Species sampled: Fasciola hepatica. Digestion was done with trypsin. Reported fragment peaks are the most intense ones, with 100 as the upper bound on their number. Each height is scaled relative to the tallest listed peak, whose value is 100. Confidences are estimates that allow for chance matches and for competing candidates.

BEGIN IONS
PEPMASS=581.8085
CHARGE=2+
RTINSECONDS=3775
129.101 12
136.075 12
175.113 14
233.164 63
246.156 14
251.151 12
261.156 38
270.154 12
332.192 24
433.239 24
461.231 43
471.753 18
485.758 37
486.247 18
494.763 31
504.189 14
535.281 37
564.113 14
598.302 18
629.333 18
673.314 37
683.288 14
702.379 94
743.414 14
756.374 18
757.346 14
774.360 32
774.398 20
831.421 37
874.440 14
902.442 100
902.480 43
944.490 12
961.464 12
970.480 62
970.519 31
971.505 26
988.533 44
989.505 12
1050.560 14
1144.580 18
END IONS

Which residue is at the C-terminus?
Arginine, i.e. R.

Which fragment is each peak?
902.442 = y8 | 702.379 = y6 | 233.164 = a2 | 970.480 = b9-H2O | 461.231 = b4 | 261.156 = b2 | 673.314 = b6 | 831.421 = y7 | 774.360 = b7 | 332.192 = b3 | 433.239 = a4

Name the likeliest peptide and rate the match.
LFAEPDTTIR
Assignment confidence: 0.99
Could also be: n/a

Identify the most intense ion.
At m/z 902.442: y8, corresponding to the last 8 residues (AEPDTTIR), charge 1+.

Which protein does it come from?
Family S9 non-peptidase ue (S09 family) (D915_008750, A0A4E0RXC3), residues 271 to 280; it is shared, with other genes numbering 1.

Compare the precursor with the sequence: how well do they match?
Calc. m/z 581.8088, error -0.5 ppm.

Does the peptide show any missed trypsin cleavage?
No.